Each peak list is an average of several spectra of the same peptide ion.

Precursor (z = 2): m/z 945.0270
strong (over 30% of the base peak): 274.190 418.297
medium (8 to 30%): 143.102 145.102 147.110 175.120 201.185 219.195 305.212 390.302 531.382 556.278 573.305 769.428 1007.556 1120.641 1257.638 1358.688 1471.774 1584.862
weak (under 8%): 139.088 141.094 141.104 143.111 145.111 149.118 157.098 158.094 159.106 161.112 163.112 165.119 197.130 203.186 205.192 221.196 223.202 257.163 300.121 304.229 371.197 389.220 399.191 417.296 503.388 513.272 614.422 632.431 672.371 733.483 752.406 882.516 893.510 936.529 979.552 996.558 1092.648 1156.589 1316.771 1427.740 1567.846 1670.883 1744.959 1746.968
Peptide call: (itraq8)-LLTTC(cam)NIPVPSDVR (0.99)
Modifications: an iTRAQ 8-plex tag on the N-terminus and carbamidomethylation on C5
Elemental formula: C75[13C]7H141N22[15N]O25S
Theoretical neutral mass: 1888.0395 Da
Matched intensity: 68%
Backbone bonds with an ion: 12 of 13
Source protein: Phosphoglycerate kinase (pgk, P0A799)
Protein positions: 245-258
Organism: Escherichia coli
Order taken from the database: P10-S11
Marked peaks: 175.120 y1+, 274.190 y2+, 389.220 y3+, 573.305 y5+, 672.371 y6+, 769.428 y7+, 882.516 y8+, 996.558 y9+, 1156.589 y10+, 1257.638 y11+, 1358.688 y12+, 1471.774 y13+, 418.297 b1+, 531.382 b2+, 632.431 b3+, 733.483 b4+, 893.510 b5+, 1007.556 b6+, 1120.641 b7+, 1316.771 b9+, 158.094 y1-NH3+, 257.163 y2-NH3+, 556.278 y5-NH3+, 752.406 y7-NH3+, 614.422 b3-H2O+, 390.302 a1+, 503.388 a2+, 979.552 a6+, 1092.648 a7+, 936.529 prec-NH3++, 197.130 internal-PV, 300.121 internal-PSD, 399.191 internal-VPSD, 305.212 cleaved tag

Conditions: The sample material stems from Escherichia coli. Fragmentation was done with HCD.